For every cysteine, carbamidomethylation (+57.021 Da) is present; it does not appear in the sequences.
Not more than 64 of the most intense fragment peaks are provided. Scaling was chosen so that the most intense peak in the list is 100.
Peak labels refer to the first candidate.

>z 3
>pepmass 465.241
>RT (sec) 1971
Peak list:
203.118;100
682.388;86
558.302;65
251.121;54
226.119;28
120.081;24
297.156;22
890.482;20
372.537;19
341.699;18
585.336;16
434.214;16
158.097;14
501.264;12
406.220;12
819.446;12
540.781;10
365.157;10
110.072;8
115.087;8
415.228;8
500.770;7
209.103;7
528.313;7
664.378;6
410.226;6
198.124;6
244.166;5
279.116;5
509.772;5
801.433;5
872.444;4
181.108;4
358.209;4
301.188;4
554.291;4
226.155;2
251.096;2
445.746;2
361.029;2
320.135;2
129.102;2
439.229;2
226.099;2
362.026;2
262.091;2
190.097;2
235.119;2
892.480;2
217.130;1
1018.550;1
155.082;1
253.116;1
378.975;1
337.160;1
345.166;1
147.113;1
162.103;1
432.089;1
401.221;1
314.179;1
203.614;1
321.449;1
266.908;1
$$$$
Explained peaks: y1+ (147.113) | y2+ (244.166) | y3+ (301.188) | y4+ (358.209) | y5+ (415.228) | y6+ (528.313) | y7+ (585.336) | y8+ (682.388) | y8++ (341.699) | y9+ (819.446) | y9++ (410.226) | y10+ (890.482) | y10++ (445.746) | y11+ (1018.550) | y11++ (509.772) | y12++ (558.302) | y12+++ (372.537) | b2+ (279.116) | y1-H2O+ (129.102) | y2-H2O+ (226.155) | y11-NH3++ (501.264) | a2+ (251.121) | PG internal (155.082) | AH-CO internal (181.108) | PQ-CO internal (198.124) | AH internal (209.103) | PQ internal (226.119) | HP internal (235.119) | PQA internal (297.156) | QAH internal (337.160) | PQAH internal (434.214) | PGLGGG internal (439.229) | Imm-H (110.072) | Imm-F (120.081)
Peptide call: FMPQAHPGLGGGPK
Confidence in the match: 99%
Other contenders: n/a
Elemental formula: C63H96N18O16S
Matched intensity: 70%
Bond coverage: 12 of 13
Protein match: Transcription factor Gibbin (AHDC1, Q5TGY3)
Residues: 1569-1582
Order taken from the database: F1-M2

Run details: Species of origin: Homo sapiens. Which fragmentation method? HCD.